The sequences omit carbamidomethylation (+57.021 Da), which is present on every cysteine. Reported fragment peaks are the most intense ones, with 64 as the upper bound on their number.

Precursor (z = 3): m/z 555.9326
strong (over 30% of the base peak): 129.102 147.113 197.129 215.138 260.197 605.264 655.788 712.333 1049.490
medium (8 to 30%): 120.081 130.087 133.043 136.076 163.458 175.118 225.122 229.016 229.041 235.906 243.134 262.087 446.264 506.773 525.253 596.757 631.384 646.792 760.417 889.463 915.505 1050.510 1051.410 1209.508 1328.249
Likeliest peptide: ELLTCCEEGKGELK
Probability: 0.50
Other contenders: ELLTCCEEGKGEIK (0.50)
Explained peaks (first sequence): y1+ = 147.113, y2+ = 260.197, y4+ = 446.264, y6+ = 631.384, y7+ = 760.417, y8+ = 889.463, y9+ = 1049.490, y9++ = 525.253, y10+ = 1209.508, y10++ = 605.264, y11++ = 655.788, y12++ = 712.333, b2+ = 243.134, y1-H2O+ = 129.102, y1-NH3+ = 130.087, y10-NH3++ = 596.757, y11-H2O++ = 646.792, b2-H2O+ = 225.122, a2+ = 215.138, internal TC = 262.087, imm C(cam) = 133.043

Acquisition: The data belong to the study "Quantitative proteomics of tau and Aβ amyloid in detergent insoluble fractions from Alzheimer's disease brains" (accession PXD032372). Organism: Homo sapiens. Conditions of this sample: material: frontal cortex; clinical group: Alzheimer's disease. The proteins had been digested by trypsin. Instrument: Orbitrap Eclipse (fragmentation by HCD).